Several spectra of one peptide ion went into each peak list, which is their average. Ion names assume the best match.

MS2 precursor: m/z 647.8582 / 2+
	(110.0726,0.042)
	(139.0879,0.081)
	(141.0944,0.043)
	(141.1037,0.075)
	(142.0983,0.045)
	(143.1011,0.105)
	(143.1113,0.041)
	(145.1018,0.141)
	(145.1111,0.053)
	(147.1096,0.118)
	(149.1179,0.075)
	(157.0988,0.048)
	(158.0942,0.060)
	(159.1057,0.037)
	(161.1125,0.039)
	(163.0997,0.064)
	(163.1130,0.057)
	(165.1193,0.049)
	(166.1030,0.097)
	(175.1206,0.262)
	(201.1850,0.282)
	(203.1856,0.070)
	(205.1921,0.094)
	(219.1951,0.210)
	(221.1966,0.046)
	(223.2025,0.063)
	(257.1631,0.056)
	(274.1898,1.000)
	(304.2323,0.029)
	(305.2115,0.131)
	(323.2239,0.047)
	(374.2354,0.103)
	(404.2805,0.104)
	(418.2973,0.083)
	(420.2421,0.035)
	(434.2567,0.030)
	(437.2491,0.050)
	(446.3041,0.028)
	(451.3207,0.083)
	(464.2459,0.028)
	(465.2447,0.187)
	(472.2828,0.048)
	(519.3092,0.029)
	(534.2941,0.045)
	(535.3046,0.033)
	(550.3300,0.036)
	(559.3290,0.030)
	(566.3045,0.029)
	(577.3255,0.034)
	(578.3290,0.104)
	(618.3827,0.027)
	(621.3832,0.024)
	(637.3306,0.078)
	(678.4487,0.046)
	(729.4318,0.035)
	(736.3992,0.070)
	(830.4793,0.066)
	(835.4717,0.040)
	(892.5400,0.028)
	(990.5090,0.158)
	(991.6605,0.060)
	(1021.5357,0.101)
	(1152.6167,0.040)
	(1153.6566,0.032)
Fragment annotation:
175.12: y1
274.19: y2
559.33: y5
729.43: y7
830.48: y8
465.24: b1
637.33: b3
736.40: b4
835.47: b5
1021.54: b7
158.09: y1-NH3
257.16: y2-NH3
437.25: a1
305.21: whole tag
Candidate: (itraq8)-C(cam)TAVVADVR [99%]
PTMs: an iTRAQ 8-plex tag on the N-terminus and carbamidomethylation on C1; Molecular formula: C47[13C]7H95N16[15N]O17S; Calculated monoisotopic mass: 1293.7018 Da; Bonds covered: 7 of 8; Protein's organism: Escherichia coli

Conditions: Biological source: Escherichia coli. Fragmentation method: HCD.